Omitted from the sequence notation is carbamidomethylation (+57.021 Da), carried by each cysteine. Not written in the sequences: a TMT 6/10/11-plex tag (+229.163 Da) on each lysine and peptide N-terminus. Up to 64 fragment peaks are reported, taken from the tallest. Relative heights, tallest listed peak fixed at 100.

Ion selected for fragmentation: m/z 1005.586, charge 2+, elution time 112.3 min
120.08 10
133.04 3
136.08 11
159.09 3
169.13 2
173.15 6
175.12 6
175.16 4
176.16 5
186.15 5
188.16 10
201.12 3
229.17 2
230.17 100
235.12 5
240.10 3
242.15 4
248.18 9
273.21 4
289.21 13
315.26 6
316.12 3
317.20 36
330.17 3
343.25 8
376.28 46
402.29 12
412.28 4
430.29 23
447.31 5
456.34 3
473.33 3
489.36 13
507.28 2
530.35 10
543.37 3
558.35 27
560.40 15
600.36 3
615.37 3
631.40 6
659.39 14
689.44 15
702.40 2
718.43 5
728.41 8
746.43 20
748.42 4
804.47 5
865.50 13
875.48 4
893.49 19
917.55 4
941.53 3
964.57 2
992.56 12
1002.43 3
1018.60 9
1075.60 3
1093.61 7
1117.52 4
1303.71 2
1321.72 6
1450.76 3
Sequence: SLQTSFVTLDEAIK (0.99)
Formula: C85[13C]8H154N18[15N]2O28
Explained intensity: 79%
Bond coverage: 13 of 13
Protein: V-type proton ATPase subunit D (Atp6v1d, P57746)
Position in protein: 150-163
Species: Mus musculus
Specificity: one end was not made by the enzyme
Residues the ladder does not order: none
Peaks accounted for: Imm-F 120.08; internal VT 201.12; whole tag 230.17; internal LQ 242.15; a1 289.21; internal DEA 316.12; b1 317.20; internal TLD 330.17; y1 376.28; a2 402.29; b2-18 412.28; b2 430.29; y2 489.36; a3 530.35; y3-17 543.37; b3 558.35; y3 560.40; a4 631.40; b4 659.39; y4 689.44; a5 718.43; b5-18 728.41; b5 746.43; y5 804.47; a6 865.50; b6-18 875.48; b6 893.49; y6 917.55; a7 964.57; b7 992.56; y7 1018.60; b8-18 1075.60; b8 1093.61; b10-18 1303.71; b10 1321.72; b11 1450.76

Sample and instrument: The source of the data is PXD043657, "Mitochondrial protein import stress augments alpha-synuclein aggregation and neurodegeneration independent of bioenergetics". Species sampled: Mus musculus. Conditions of this sample: material: spinal cord, Triton X-100 insoluble fraction; extract: 0.5% Triton X-100 insoluble fraction. Proteins were proteolysed with trypsin. Instrument | Orbitrap Fusion Lumos.